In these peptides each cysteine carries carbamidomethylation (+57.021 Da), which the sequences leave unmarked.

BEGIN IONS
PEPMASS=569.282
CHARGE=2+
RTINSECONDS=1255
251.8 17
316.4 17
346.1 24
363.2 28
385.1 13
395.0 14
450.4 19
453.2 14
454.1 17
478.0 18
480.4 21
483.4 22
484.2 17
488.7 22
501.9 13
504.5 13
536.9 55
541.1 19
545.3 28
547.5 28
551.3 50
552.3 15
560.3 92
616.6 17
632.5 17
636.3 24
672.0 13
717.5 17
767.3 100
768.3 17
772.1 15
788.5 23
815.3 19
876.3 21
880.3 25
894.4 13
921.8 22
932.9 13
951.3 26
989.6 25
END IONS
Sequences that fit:
1) SVALMADSTSR, probability 0.99
Elemental formula: C45H80N14O18S
Matched intensity: 36%
Bond coverage: 7 of 10
Observed mass: 1136.549 Da
Termini: one end was not made by the enzyme
Fragment matches: 363.2: y3+ | 450.4: y4+ | 560.3: prec-H2O++ | 636.3: y6+ | 767.3: y7+ | 768.3: y7+ iso1 | 876.3: b9+ | 880.3: y8+ | 951.3: y9+

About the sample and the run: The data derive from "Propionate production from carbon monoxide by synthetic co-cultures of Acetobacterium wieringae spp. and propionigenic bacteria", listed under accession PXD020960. Species listed for the study: Acetobacterium wieringae and Anaerotignum neopropionicum DSM 3847. Recorded for this sample: strain: Acetobacterium wieringae strain JM + Anaerotignum neopropionicum DSM 3847; material: cell pellet; treatment: carbon monoxide with 20 mM acetate; medium: basal medium with 1 mM formate, 0.1 g/L yeast extract, 20 mM acetate, CO/N2/CO2 (50:30:20) headspace; time: day 15; extract: SDS lysate, in-gel trypsin digest; fraction: gel slice 2. The protease here was trypsin. Acquisition details: instrument LTQ Orbitrap, fragmentation CID. Fragments were measured at unit resolution, so match them within 0.5 m/z.